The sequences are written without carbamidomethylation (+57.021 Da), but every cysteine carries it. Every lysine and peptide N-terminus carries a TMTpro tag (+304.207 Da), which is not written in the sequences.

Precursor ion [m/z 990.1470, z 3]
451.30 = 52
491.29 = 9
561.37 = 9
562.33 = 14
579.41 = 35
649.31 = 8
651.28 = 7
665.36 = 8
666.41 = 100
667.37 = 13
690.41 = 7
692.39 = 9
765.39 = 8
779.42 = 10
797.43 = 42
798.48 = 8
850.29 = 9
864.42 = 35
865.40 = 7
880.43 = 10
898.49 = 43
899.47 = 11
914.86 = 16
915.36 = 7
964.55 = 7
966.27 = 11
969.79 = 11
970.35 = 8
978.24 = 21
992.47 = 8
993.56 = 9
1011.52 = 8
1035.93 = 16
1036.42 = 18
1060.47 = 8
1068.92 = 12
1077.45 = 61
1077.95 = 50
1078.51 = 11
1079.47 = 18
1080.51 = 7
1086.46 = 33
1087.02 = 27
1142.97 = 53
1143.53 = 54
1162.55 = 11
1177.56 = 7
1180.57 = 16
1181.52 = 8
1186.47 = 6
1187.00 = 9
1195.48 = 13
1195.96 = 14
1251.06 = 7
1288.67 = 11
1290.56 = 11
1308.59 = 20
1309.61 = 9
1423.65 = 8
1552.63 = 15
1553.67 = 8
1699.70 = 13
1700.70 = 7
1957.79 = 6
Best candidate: WCNVQSTQDEFEELTMSQK, confident, 99%
Modified residues: only the fixed ones
Error: -1.6 ppm
Backbone bonds with an ion: 18 of 18
Species: Homo sapiens
Residues the ladder does not order: none
Fragment annotation: 451.30 (y1), 491.29 (b1), 561.37 (y2-H2O), 562.33 (y2-NH3), 579.41 (y2), 649.31 (y3-NH3), 651.28 (b2), 666.41 (y3), 667.37 (y3 isotope), 765.39 (b3), 779.42 (y4-H2O), 797.43 (y4), 798.48 (y4 isotope), 850.29 (b11(2+)), 864.42 (b4), 865.40 (b4 isotope), 880.43 (y5-H2O), 898.49 (y5), 899.47 (y5 isotope), 914.86 (b12(2+)), 964.55 (a5), 970.35 (b13-H2O(2+)), 992.47 (b5), 993.56 (y6-H2O), 1011.52 (y6), 1036.42 (b14(2+)), 1077.45 (b15-H2O(2+)), 1079.47 (b6), 1080.51 (b6 isotope), 1086.46 (b15(2+)), 1142.97 (b16-H2O(2+)), 1162.55 (b7-H2O), 1180.57 (b7), 1181.52 (b7 isotope), 1186.47 (b17-H2O(2+)), 1195.96 (b17(2+)), 1290.56 (b8-H2O), 1308.59 (b8), 1309.61 (b8 isotope), 1423.65 (b9), 1552.63 (b10), 1553.67 (b10 isotope), 1699.70 (b11), 1700.70 (b11 isotope), 1957.79 (b13)

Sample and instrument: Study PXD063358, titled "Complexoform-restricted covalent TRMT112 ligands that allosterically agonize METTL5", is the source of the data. The material is from Homo sapiens. Sample details: strain: Ramos; material: cells; extract: streptavidin enrichment of probe-labelled proteins (protein-directed ABPP); method: TMT multiplex, MS3, Orbitrap; multiplexed conditions: DMSO or competitors FWG-1A, FWG-1B, FWG-2A, FWG-2B (50 µM, 3 h) followed by alkyne probes FWG-3A, FWG-3B, FWG-4A, FWG-4B (10 µM, 1 h); fraction: 07. The sample was digested using trypsin. Fragmentation = CID. Fragment m/z values are accurate only to about 0.5.